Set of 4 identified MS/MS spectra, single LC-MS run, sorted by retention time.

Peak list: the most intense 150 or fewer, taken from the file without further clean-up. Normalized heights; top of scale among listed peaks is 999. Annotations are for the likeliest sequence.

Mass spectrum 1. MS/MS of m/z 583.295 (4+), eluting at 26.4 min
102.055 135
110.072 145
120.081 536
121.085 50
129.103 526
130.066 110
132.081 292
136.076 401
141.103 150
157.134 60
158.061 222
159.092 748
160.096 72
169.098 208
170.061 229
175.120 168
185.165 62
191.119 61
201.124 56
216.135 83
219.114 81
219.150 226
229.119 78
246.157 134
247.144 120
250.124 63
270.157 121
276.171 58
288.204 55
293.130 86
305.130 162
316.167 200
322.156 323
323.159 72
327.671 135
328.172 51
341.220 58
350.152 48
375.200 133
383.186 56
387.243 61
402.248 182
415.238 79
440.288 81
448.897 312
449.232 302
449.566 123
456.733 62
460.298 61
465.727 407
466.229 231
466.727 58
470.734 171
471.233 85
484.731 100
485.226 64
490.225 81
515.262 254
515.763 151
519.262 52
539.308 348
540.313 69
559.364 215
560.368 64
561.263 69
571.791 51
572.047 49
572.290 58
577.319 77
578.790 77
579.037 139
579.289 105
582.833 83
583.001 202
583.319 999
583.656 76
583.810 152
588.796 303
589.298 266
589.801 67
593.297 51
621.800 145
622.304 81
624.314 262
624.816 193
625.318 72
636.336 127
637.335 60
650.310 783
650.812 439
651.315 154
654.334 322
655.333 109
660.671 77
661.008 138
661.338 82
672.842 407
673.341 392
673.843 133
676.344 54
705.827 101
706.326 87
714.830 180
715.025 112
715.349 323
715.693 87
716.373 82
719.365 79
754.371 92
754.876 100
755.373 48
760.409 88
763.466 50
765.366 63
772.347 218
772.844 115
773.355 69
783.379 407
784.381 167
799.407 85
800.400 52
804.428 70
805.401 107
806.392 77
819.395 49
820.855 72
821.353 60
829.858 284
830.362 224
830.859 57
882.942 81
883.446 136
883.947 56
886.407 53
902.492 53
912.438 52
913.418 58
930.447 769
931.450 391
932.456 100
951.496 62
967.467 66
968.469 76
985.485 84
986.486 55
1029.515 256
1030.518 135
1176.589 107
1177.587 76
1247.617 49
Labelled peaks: 102.055 = imm. E, 110.072 = imm. H, 120.081 = imm. F, 121.085 = imm. F 13C, 136.076 = imm. Y, 141.103 = internal PA-CO, 159.092 = imm. W, 160.096 = imm. W 13C, 169.098 = internal PA, 175.120 = y1+, 191.119 = internal AF-CO, 216.135 = internal SK, 219.114 = internal AF, 219.150 = internal FV-CO, 247.144 = internal FV, 270.157 = y4++, 288.204 = y2+, 316.167 = internal PAF, 322.156 = a2+, 323.159 = a2+ 13C, 327.671 = y5++, 328.172 = y5++ 13C, 350.152 = b2+, 383.186 = y6-H2O++, 402.248 = y3+, 415.238 = internal PAFV, 448.897 = y11+++, 449.232 = y11+++ 13C, 449.566 = y11+++ 13C2, 465.727 = y7++, 466.229 = y7++ 13C, 466.727 = y7++ 13C2, 484.731 = b7-NH3++, 515.262 = y8++, 515.763 = y8++ 13C, 539.308 = y4+, 540.313 = y4+ 13C, 578.790 = precursor-NH3++++, 579.037 = precursor-NH3++++ 13C, 579.289 = precursor-NH3++++ 13C2, 588.796 = y9++, 589.298 = y9++ 13C, 589.801 = y9++ 13C2, 624.314 = y10++, 624.816 = y10++ 13C, 625.318 = y10++ 13C2, 654.334 = y5+, 655.333 = y5+ 13C, 660.671 = y16+++, 661.008 = y16+++ 13C, 661.338 = y16+++ 13C2, 672.842 = y11++, 673.341 = y11++ 13C, 673.843 = y11++ 13C2, 676.344 = b5-NH3+, 715.025 = y17+++, 754.371 = y12++, 754.876 = y12++ 13C, 755.373 = y12++ 13C2, 765.366 = y6-H2O+, 783.379 = y6+, 784.381 = y6+ 13C, 882.942 = y14++, 883.446 = y14++ 13C, 883.947 = y14++ 13C2, 912.438 = y7-H2O+, 913.418 = y7-NH3+, 930.447 = y7+, 931.450 = y7+ 13C, 932.456 = y7+ 13C2, 967.467 = b7-H2O+, 968.469 = b7-H2O+ 13C, 985.485 = b7+, 986.486 = b7+ 13C, 1029.515 = y8+, 1030.518 = y8+ 13C, 1176.589 = y9+, 1177.587 = y9+ 13C, 1247.617 = y10+
ID: WYSKKEYPAFVFEDHNIR with an M+1 precursor (0.99)
Monoisotopic mass: 2328.1328 Da | Stretches of unproven order: S3-K4, K5-E6

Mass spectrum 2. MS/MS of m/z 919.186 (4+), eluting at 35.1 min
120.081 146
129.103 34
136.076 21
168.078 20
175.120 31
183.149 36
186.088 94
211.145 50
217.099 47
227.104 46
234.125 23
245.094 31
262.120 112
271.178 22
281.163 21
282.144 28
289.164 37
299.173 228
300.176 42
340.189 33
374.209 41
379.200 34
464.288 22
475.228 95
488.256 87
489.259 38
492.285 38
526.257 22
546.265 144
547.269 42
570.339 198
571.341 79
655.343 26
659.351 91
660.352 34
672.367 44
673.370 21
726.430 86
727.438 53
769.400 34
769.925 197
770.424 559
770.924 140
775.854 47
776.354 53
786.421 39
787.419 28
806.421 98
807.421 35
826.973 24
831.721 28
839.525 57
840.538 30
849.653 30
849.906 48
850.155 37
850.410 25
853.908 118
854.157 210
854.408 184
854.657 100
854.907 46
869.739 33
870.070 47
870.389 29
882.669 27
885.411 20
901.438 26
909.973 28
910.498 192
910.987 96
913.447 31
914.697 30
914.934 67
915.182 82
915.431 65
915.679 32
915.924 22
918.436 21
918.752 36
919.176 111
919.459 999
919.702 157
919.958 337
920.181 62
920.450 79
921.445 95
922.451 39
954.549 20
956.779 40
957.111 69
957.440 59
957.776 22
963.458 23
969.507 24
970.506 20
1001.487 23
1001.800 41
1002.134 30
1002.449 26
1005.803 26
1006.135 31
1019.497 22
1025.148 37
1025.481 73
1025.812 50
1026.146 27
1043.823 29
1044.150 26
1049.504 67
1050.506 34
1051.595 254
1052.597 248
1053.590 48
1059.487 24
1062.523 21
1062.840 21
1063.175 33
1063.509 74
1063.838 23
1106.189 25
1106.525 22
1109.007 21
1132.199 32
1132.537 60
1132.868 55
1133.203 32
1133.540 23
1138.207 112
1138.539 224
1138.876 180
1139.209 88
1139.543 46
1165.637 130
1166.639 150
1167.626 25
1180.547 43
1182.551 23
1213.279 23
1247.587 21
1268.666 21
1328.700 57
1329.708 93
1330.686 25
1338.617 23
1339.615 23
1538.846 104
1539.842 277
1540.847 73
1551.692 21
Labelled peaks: 120.081 = imm. F, 175.120 = y1+, 234.125 = a2+, 245.094 = b2-NH3+, 262.120 = b2+, 289.164 = y2+, 340.189 = internal PEL, 475.228 = y4+, 526.257 = internal PELAD, 546.265 = y5+, 547.269 = y5+ 13C, 659.351 = y6+, 660.352 = y6+ 13C, 775.854 = y14++, 776.354 = y14++ 13C, 806.421 = y7+, 807.421 = y7+ 13C, 853.908 = y31++++, 854.157 = y31++++ 13C, 854.408 = y31++++ 13C2, 854.657 = y31++++ 13C3, 901.438 = y24+++, 914.934 = precursor-NH3++++, 915.182 = precursor-NH3++++ 13C, 915.431 = precursor-NH3++++ 13C2, 915.679 = precursor-NH3++++ 13C3, 921.445 = y8+, 922.451 = y8+ 13C, 956.779 = b26+++, 957.111 = b26+++ 13C, 957.440 = b26+++ 13C2, 957.776 = b26+++ 13C3, 1005.803 = b27+++, 1006.135 = b27+++ 13C, 1025.148 = y28+++, 1025.481 = y28+++ 13C, 1025.812 = y28+++ 13C2, 1026.146 = y28+++ 13C3, 1049.504 = y9+, 1050.506 = y9+ 13C, 1062.523 = b19++, 1062.840 = y29+++, 1063.175 = y29+++ 13C, 1063.509 = y29+++ 13C2, 1063.838 = y29+++ 13C3, 1138.207 = y31+++, 1138.539 = y31+++ 13C, 1138.876 = y31+++ 13C2, 1139.209 = y31+++ 13C3, 1180.547 = y10+, 1247.587 = b23++, 1338.617 = y12+, 1339.615 = y12+ 13C
ID: FNPELADQGKNPFVLESKAPDGTMQDFLAGENR + a potassium ion in place of a proton (+37.956 Da) (site open) (0.90)

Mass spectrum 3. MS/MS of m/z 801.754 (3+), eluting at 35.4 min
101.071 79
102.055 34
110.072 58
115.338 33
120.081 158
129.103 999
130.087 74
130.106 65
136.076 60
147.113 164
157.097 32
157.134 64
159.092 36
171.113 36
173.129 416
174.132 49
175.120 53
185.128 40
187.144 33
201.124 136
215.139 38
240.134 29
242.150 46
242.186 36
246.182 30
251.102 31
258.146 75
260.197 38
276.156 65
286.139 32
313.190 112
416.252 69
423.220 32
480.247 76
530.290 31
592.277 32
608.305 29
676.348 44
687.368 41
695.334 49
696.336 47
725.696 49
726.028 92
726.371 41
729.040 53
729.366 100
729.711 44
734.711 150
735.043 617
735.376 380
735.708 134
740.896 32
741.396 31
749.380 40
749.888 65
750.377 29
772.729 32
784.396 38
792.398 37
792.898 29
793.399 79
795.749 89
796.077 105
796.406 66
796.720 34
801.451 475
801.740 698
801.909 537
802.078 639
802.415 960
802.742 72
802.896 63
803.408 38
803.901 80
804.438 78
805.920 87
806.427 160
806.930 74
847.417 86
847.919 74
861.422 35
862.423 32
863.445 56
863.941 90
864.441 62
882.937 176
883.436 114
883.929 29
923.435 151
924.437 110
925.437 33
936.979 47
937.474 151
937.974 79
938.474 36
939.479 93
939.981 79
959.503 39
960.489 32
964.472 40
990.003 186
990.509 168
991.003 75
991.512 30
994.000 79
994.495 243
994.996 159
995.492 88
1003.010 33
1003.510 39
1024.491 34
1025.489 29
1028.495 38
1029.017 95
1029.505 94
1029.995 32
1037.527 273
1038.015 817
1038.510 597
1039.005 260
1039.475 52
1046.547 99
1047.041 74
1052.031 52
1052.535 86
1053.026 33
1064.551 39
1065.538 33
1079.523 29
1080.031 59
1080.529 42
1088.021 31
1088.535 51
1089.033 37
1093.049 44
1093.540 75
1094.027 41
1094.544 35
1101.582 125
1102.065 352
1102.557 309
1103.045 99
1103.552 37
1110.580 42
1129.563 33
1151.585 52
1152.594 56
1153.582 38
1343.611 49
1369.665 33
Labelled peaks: 101.071 = imm. Q, 102.055 = imm. E, 120.081 = imm. F, 129.103 = y1-H2O+, 130.087 = y1-NH3+, 130.106 = y1-H2O+ 13C, 147.113 = y1+, 173.129 = a2+, 174.132 = a2+ 13C, 201.124 = b2+, 258.146 = y2-H2O+, 276.156 = y2+, 416.252 = b4+, 423.220 = y3+, 480.247 = y4+, 530.290 = b5+, 608.305 = y5+, 695.334 = y6+, 696.336 = y6+ 13C, 734.711 = y19+++, 735.043 = y19+++ 13C, 735.376 = y19+++ 13C2, 735.708 = y19+++ 13C3, 749.380 = y13++, 749.888 = y13++ 13C, 792.398 = b7+, 793.399 = b7+ 13C, 795.749 = precursor-NH3+++, 796.077 = precursor-NH3+++ 13C, 796.406 = precursor-NH3+++ 13C2, 805.920 = y14++, 806.427 = y14++ 13C, 806.930 = y14++ 13C2, 863.445 = y15++, 863.941 = y15++ 13C, 864.441 = y15++ 13C2, 923.435 = y8+, 924.437 = y8+ 13C, 925.437 = y8+ 13C2, 936.979 = y16++, 937.474 = y16++ 13C, 937.974 = y16++ 13C2, 938.474 = y16++ 13C3, 994.000 = y17++, 994.495 = y17++ 13C, 994.996 = y17++ 13C2, 995.492 = y17++ 13C3, 1024.491 = y9+, 1025.489 = y9+ 13C, 1028.495 = y18-H2O++, 1029.017 = y18-NH3++, 1037.527 = y18++, 1052.535 = b9+, 1093.049 = y19-NH3++
ID: SLKSNFDIFGRLTPMSQGFEK with an M+1 precursor (0.85); SLKSN(+0.98)FDIFGRLTPMSQGFEK (0.15)
The 1 Da shift has two readings: isotope or deamidation.
Monoisotopic mass: 2401.2100 Da | Stretches of unproven order: S1-L2, G10-L12, P14-M15

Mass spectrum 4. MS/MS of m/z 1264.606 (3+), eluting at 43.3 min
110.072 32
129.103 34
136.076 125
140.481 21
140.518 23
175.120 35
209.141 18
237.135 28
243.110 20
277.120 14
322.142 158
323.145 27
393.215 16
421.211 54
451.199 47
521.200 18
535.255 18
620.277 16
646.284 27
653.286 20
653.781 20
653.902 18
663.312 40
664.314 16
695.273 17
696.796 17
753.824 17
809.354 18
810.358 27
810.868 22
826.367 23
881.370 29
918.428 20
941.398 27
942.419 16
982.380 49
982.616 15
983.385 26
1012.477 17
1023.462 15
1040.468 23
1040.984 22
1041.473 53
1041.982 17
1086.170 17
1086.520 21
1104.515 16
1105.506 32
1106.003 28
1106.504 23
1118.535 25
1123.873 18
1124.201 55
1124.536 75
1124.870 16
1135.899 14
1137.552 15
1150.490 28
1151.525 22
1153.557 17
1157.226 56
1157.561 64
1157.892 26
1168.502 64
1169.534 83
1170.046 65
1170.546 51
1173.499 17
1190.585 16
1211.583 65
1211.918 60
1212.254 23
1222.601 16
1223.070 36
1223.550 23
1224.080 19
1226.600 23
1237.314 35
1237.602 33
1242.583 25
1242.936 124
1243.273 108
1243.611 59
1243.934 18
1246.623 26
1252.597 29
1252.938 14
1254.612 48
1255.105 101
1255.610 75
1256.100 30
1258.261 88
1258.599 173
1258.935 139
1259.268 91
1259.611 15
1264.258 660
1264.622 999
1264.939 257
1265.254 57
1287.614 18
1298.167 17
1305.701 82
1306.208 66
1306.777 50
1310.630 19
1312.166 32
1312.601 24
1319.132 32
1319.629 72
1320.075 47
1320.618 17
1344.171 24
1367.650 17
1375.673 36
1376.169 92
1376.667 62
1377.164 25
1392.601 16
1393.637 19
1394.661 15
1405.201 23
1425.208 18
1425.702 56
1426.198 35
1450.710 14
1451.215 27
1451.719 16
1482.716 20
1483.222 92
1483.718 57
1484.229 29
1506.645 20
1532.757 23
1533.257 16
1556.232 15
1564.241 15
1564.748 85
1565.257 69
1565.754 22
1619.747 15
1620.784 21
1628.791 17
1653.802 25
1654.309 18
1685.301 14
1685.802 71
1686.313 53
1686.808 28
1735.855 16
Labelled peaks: 110.072 = imm. H, 136.076 = imm. Y, 175.120 = y1+, 322.142 = b3+, 323.145 = b3+ 13C, 393.215 = a4+, 421.211 = b4+, 451.199 = y3+, 521.200 = internal NQYD, 535.255 = b5+, 646.284 = b6-NH3+, 653.286 = y10++, 653.781 = y10++ 13C, 663.312 = b6+, 664.314 = b6+ 13C, 695.273 = y5+, 696.796 = y11++, 753.824 = y12++, 809.354 = b7-NH3+, 810.358 = y13++, 826.367 = b7+, 881.370 = y7+, 918.428 = y8-CH4SO+, 941.398 = b8+, 1012.477 = y17++, 1023.462 = b9-NH3+, 1040.468 = b9+, 1040.984 = y18++, 1041.473 = b9+ 13C, 1105.506 = y19++, 1106.003 = y19++ 13C, 1106.504 = y19++ 13C2, 1137.552 = y20-CH4SO++, 1150.490 = y9-H2O+, 1153.557 = b10+, 1168.502 = y9+, 1169.534 = y20++, 1190.585 = b22-H2O++, 1222.601 = y22-CH4SO++, 1254.612 = y22++, 1255.105 = y22++ 13C, 1255.610 = y22++ 13C2, 1258.261 = precursor-NH3+++, 1258.599 = precursor-NH3+++ 13C, 1258.935 = precursor-NH3+++ 13C2, 1259.268 = precursor-NH3+++ 13C3, 1310.630 = y23-NH3++, 1319.132 = y23++, 1319.629 = y23++ 13C, 1375.673 = y24++, 1376.169 = y24++ 13C, 1376.667 = y24++ 13C2, 1377.164 = y24++ 13C3, 1392.601 = y11+, 1425.208 = y25++, 1425.702 = y25++ 13C, 1426.198 = y25++ 13C2, 1450.710 = y26-CH4SO++, 1451.215 = y26-CH4SO++ 13C, 1451.719 = y26-CH4SO++ 13C2, 1482.716 = y26++, 1483.222 = y26++ 13C, 1483.718 = y26++ 13C2, 1484.229 = y26++ 13C3, 1506.645 = y12+, 1564.241 = y27++, 1564.748 = y27++ 13C, 1565.257 = y27++ 13C2, 1565.754 = y27++ 13C3, 1619.747 = y28-NH3++, 1685.301 = y29++, 1685.802 = y29++ 13C, 1686.313 = y29++ 13C2, 1686.808 = y29++ 13C3
ID: SAYVNQYDVLEGIKEGGTFVLNSHWTSVEDM(+15.99)ER with an M+2 precursor (0.99)
Monoisotopic mass: 3788.7628 Da | Stretches of unproven order: S1-Y3, G12-I13, G17-V20, W25-T26, S27-V28, E29-D30, M31-E32

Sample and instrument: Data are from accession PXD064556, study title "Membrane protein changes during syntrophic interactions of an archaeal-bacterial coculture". The study's record names Nitratidesulfovibrio vulgaris str. Hildenborough and Methanococcus maripaludis S2. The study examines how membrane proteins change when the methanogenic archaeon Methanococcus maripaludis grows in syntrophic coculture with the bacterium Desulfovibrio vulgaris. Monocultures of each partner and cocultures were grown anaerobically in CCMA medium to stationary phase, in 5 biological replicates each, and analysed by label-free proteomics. The sample: material: whole cells; medium: CCMA medium, anaerobic, 37 °C; time: stationary phase. Digest: trypsin. Instrument = Orbitrap Exploris 480; fragmentation = HCD.